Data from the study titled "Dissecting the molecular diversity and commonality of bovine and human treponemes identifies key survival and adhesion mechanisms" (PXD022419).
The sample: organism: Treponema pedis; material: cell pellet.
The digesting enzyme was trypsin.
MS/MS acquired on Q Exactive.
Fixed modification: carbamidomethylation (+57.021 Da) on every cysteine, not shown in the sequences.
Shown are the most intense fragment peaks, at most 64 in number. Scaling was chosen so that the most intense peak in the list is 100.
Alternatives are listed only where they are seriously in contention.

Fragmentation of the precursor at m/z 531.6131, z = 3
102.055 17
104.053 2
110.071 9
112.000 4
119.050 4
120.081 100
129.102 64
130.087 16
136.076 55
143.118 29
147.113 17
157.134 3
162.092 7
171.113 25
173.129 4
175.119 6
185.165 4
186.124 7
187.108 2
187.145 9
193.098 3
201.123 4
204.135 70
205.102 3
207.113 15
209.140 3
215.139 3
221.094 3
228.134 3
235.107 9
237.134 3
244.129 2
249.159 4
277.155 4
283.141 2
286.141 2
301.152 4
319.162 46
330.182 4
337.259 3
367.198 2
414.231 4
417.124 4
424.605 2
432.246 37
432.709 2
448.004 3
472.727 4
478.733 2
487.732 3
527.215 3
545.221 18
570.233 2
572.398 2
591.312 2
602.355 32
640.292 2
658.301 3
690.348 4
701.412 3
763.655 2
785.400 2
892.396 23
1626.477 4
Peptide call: FSLKDDGEVAVLDGK 99%
Modifications: none
Intensity explained: 74%
Bonds covered: 8 of 14
Observed mass: 1591.817 Da
Order not fixed by the main ion series: F1-S2, L3-D5, D6-E8, A10-V11
Identified fragments: [(147.113, "y1+"), (204.135, "y2+"), (319.162, "y3+"), (432.246, "y4+"), (602.355, "y6+"), (701.412, "y7+"), (235.107, "b2+"), (591.312, "b5+"), (892.396, "b8+"), (129.102, "y1-H2O+"), (130.087, "y1-NH3+"), (186.124, "y2-H2O+"), (187.108, "y2-NH3+"), (301.152, "y3-H2O+"), (414.231, "y4-H2O+"), (330.182, "b3-H2O+"), (487.732, "b9-NH3++"), (207.113, "a2+"), (143.118, "VA-CO internal"), (171.113, "VA internal"), (173.129, "SL-CO internal"), (201.123, "SL internal"), (244.129, "KD internal"), (286.141, "GEV internal"), (417.124, "DDGE internal"), (102.055, "immonium E"), (120.081, "immonium F")]